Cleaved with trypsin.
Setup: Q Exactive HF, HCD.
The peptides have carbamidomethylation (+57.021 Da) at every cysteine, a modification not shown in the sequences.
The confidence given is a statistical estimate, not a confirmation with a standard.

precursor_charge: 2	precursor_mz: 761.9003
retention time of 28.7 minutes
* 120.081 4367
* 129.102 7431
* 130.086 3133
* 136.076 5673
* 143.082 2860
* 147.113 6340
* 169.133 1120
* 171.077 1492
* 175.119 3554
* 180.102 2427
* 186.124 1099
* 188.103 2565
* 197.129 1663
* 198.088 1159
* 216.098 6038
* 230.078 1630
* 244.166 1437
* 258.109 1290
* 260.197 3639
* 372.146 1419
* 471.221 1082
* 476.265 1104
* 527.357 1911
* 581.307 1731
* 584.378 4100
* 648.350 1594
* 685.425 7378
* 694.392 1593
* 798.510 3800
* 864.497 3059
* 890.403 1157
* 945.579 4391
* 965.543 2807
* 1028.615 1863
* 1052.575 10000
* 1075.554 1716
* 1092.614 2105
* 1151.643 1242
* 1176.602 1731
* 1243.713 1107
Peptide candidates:
  NTSQM(ox)FITGPAVIK (prob. 0.99)
Modifications: oxidation on M5 | Molecular formula: C67H111N17O21S | Share of listed intensity explained: 53% | Bonds covered: 9 of 13 | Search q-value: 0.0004 | Observed mass: 1521.786 Da
Explained peaks:
* 120.08 = imm(F)
* 129.10 = y1-H2O
* 130.09 = y1-NH3
* 147.11 = y1
* 188.10 = a2
* 198.09 = b2-H2O
* 216.10 = b2
* 260.20 = y2
* 527.36 = y5
* 584.38 = y6
* 685.43 = y7
* 798.51 = y8
* 945.58 = y9
* 1028.62 = y10-CH4SO
* 1092.61 = y10
* 1243.71 = y12-CH4SO